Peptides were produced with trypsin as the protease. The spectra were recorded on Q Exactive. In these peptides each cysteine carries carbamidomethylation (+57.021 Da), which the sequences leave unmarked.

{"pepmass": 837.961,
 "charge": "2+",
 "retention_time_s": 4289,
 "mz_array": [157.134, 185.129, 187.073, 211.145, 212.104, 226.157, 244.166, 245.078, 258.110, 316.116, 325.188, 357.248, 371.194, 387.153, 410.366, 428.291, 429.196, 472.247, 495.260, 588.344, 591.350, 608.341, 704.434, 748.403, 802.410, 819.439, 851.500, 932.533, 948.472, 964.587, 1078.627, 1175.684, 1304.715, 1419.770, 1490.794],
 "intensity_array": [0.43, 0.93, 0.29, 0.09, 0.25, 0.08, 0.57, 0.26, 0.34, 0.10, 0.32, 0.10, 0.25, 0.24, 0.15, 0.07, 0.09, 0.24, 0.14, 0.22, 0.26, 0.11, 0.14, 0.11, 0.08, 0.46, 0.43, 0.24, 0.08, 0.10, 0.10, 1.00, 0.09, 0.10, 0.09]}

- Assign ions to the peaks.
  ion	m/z
y2 +PK	244.166
y3 +L	357.248
y4 +A	428.291
y5 +Y	591.350
y6 +L	704.434
y7 +F	851.500
y8 +I	964.587
y9 +N	1078.627
y10 +P	1175.684
y10^2	588.344
y11 +E	1304.715
y12 +D	1419.770
y13 +A	1490.794
b2 +LA	185.129
b4 +AD	371.194
y2-18	226.157
a2	157.134
int(AD)	187.073
int(LP)	211.145
int(PN)	212.104
int(DE)	245.078
int(AAD)	258.110
int(ADE)	316.116
int(PNI)	325.188
int(AADE)	387.153
int(FLYA)	495.260
int(PNIFLY)	748.403

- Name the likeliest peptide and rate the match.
  LAADEPNIFLYALPK
Conf.: very strong, 99%
Runners-up: n/a

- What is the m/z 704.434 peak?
  The ion at m/z 704.434 is y6, corresponding to the last 6 residues (LYALPK), charge 1+.

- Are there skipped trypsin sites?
  None were missed.

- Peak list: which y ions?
  y2, y3, y4, y5, y6, y7, y8, y9, y10, y11, y12 and y13.

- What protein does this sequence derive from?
  ABC transporter, periplasmic substrate-binding protein (BruAb2_0952, Q576V0), residues 449 to 463.